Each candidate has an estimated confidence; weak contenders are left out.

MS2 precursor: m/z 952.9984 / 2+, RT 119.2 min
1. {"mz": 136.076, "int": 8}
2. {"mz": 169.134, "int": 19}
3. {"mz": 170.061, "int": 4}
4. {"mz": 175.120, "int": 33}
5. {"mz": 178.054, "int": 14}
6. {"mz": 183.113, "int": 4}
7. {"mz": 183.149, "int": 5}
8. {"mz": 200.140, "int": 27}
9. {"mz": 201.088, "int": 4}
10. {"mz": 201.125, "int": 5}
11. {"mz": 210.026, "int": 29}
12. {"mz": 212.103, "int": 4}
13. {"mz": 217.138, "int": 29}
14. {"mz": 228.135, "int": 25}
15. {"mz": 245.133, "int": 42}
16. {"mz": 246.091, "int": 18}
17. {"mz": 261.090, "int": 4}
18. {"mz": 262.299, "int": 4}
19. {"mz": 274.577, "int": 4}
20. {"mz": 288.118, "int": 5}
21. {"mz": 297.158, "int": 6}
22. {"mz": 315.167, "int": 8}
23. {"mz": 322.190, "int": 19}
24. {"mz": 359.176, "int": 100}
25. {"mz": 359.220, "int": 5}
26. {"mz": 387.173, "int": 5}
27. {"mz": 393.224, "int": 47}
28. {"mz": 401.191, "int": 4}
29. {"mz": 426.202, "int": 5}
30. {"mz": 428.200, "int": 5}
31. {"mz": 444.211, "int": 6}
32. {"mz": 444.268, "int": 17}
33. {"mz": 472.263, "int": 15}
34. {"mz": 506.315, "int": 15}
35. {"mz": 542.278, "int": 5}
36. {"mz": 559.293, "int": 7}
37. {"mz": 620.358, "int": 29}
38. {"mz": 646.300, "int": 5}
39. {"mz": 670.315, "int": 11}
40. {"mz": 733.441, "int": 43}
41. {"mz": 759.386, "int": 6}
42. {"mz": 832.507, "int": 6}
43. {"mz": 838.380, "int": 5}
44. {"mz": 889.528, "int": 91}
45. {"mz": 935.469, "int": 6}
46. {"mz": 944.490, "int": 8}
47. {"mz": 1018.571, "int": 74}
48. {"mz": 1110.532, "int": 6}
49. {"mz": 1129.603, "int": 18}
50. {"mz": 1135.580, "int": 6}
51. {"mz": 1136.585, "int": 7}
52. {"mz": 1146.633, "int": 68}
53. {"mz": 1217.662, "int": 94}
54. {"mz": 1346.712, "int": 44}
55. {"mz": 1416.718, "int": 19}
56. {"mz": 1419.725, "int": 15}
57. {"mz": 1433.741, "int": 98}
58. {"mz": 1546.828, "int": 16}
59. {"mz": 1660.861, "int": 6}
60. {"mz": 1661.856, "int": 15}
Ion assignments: 175.12 (y1 +R), 322.19 (y2 +F), 393.22 (y3 +A), 506.32 (y4 +I), 620.36 (y5 +N), 733.44 (y6 +L), 832.51 (y7 +V), 889.53 (y8 +G), 1018.57 (y9 +E), 1146.63 (y10 +Q), 1217.66 (y11 +A), 1346.71 (y12 +E), 1433.74 (y13 +S), 1546.83 (y14 +L), 1660.86 (y15 +N), 245.13 (b2 +LM), 359.18 (b3 +N), 472.26 (b4 +L), 559.29 (b5 +S), 1129.60 (y10-NH3), 1416.72 (y13-NH3), 670.32 (b6-H2O), 217.14 (a2), 444.27 (a4), 944.49 (p-NH3++), 183.11 (internal-LS-H2O), 200.14 (internal-NL-CO), 201.09 (internal-EA), 201.13 (internal-LS), 228.14 (internal-NL), 246.09 (internal-MN), 288.12 (internal-SEA), 297.16 (internal-NLS-H2O), 315.17 (internal-NLS), 444.21 (internal-NLSE)
Sequence: LMNLSEAQEGVLNIAFR (confidence 0.99)
Modifications: none | Intensity explained: 84% | Backbone bonds with an ion: 15 of 16 | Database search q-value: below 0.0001 | Measured neutral mass: 1903.982 Da | Residues whose order the peaks leave open: L1-M2

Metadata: Enzyme used for proteolysis: trypsin. Instrument = Q Exactive.